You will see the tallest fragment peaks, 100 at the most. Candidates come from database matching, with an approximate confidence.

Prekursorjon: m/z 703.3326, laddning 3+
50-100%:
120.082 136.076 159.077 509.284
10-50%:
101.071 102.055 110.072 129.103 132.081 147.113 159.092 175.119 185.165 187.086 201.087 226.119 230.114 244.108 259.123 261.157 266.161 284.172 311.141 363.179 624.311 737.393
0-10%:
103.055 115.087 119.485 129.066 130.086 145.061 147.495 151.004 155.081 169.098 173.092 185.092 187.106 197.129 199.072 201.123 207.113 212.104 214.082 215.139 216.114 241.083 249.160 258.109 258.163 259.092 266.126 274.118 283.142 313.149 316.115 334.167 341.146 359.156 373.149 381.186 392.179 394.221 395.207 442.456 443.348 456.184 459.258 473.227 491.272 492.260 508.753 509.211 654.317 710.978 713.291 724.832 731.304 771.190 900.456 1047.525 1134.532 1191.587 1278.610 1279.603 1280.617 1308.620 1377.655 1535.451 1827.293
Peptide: TGAEEGWVSGSFYLDPQHK, confident
Formula: C95H134N24O31; Monoisotopic mass: 2106.9647 Da; Share of listed intensity explained: 78%; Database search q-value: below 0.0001; Protein: DNA repair protein RecN (recN, A0A0B7GVC1); Residues: 57-75; Precursor neutral mass: 2106.976 Da
Fragment annotation:
101.07 immonium Q
102.06 immonium E
110.07 immonium H
120.08 immonium F
129.07 int. GA
129.10 y1-H2O
130.09 y1-NH3
136.08 immonium Y
145.06 int. SG
147.11 y1
159.08 b2
159.09 immonium W
169.10 int. VS-H2O
173.09 int. AE-CO
187.11 int. VS
201.09 int. AE
212.10 b3-H2O
216.11 int. GW-CO
226.12 int. PQ
230.11 b3
241.08 int. EE-H2O
244.11 int. GW
258.11 int. GAE
259.09 int. EE
266.13 int. QH
266.16 y2-H2O
283.14 int. FY-CO
284.17 y2
311.14 int. FY
316.12 int. EEG
341.15 b4-H2O
359.16 b4
363.18 int. PQH
373.15 int. EGW
392.18 int. YLD
394.22 y3-H2O
395.21 y3-NH3
491.27 y4-H2O
492.26 y4-NH3
509.28 y4
624.31 y5
713.29 b7-H2O
731.30 b7
737.39 y6
900.46 y7
1047.53 y8
1191.59 y10
1278.61 y11
1279.60 y11 isotope
1280.62 y11 2nd isotope

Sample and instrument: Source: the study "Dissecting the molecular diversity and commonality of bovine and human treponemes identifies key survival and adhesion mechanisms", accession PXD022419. Experimental condition: material: cell pellet. Digestion protease: trypsin. The experiment used Q Exactive as its mass spectrometer.